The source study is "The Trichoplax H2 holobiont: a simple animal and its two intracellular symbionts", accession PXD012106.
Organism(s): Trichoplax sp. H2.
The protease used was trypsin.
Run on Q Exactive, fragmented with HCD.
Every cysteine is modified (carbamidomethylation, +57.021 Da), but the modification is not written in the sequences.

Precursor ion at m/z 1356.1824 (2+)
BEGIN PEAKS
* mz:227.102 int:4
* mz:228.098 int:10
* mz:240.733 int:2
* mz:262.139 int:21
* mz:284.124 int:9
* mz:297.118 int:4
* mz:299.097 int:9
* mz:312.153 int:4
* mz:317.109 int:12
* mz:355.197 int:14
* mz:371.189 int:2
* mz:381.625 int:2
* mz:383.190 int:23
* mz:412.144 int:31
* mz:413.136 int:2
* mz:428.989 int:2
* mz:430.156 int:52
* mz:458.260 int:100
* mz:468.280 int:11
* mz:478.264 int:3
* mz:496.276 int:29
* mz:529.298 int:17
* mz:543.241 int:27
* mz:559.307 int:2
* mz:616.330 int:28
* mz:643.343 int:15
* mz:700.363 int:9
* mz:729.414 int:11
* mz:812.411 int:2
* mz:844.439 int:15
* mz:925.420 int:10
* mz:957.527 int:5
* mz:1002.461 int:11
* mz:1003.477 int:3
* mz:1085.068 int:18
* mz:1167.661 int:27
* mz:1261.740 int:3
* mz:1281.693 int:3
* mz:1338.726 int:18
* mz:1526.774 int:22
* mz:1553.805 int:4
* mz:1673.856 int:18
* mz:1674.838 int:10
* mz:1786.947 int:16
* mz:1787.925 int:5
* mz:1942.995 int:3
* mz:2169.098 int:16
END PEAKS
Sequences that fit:
#1 (ac)-ANSDIPEGVLFGMGNPLLDISAPVDK, confident
Monoisotopic mass: 2710.3524 Da | Error: -0.8 ppm | Share of listed intensity explained: 86% | Bonds covered: 16 of 25 | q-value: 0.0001 | Protein match: Adenosine kinase (TRIADDRAFT_50549, B3S1W1) | Protein positions: 2-27
Fragment matches:
y2	262.14
y4	458.26
y5	529.30
y6	616.33
y7	729.41
y8	844.44
y9	957.53
y11	1167.66
y12	1281.69
y13	1338.73
y15	1526.77
y16	1673.86
y17	1786.95
y21^2	1085.07
b2	228.10
b4	430.16
b5	543.24
b9	925.42
b3-H2O	297.12
b4-H2O	412.14
b4-NH3	413.14
int. PE	227.10
int. PEG	284.12
int. NSD-H2O	299.10
int. PVD	312.15
int. NSD	317.11
int. SAPV	355.20
int. PEGV	383.19
int. PEGVL	496.28
int. PEGVLF	643.34